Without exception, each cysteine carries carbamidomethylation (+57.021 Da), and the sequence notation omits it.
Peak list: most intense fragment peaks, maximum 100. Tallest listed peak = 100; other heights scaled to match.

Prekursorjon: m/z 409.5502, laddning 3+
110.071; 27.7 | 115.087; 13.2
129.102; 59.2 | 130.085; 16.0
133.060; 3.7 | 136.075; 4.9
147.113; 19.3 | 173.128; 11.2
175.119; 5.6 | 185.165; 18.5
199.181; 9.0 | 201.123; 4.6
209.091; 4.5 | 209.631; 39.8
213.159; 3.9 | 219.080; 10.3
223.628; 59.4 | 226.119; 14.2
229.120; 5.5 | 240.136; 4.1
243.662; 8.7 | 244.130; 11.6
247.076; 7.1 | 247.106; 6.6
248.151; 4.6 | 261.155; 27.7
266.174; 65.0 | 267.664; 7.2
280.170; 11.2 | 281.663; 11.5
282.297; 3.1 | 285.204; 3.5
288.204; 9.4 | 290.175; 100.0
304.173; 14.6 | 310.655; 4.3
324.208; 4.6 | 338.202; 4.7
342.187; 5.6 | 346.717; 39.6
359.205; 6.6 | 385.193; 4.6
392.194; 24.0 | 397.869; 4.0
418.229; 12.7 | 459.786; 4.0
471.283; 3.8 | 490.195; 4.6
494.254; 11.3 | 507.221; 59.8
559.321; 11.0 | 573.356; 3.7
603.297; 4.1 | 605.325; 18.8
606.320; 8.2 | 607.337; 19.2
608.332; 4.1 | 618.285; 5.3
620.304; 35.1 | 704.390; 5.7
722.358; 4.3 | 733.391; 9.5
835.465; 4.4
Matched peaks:
m/z 147.11: y1 +K
m/z 261.16: y2 +N
m/z 392.19: y3 +M
m/z 507.22: y4 +D
m/z 620.30: y5 +I
m/z 310.66: y5^2
m/z 733.39: y6 +L
m/z 494.25: b4
m/z 607.34: b5 +L
m/z 304.17: b5^2
m/z 418.23: b7^2 +ID
m/z 129.10: y1-H2O
m/z 130.09: y1-NH3
m/z 244.13: y2-NH3
m/z 490.20: y4-NH3
m/z 248.15: b2-H2O
m/z 342.19: PML internal
m/z 110.07: imm(H)
Suggested sequence: HKPMLIDMNK (prob. 99%)
Modified residues: none
Calculated monoisotopic mass: 1225.6311 Da
Precursor error: -1.9 ppm
Bond coverage: 6 of 9
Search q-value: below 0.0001
Protein: Plectin (Plec, Q9QXS1)
Position in protein: 348-357
Organism: Mus musculus
Measured neutral mass: 1225.629 Da
Order not fixed by the main ion series: H1-M4

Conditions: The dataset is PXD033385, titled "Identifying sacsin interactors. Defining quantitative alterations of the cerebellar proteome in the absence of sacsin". The study's record names Homo sapiens and Mus musculus. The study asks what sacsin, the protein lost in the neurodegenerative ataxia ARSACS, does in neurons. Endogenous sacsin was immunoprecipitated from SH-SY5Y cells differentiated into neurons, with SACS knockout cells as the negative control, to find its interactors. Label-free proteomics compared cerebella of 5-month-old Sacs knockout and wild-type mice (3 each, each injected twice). The sample: strain: C57BL/6; material: cerebellum; genotype: wild type; extract: whole tissue lysate (8 M urea); method: Orbitrap Exploris 480. Enzyme used for proteolysis: trypsin. Fragmented using HCD.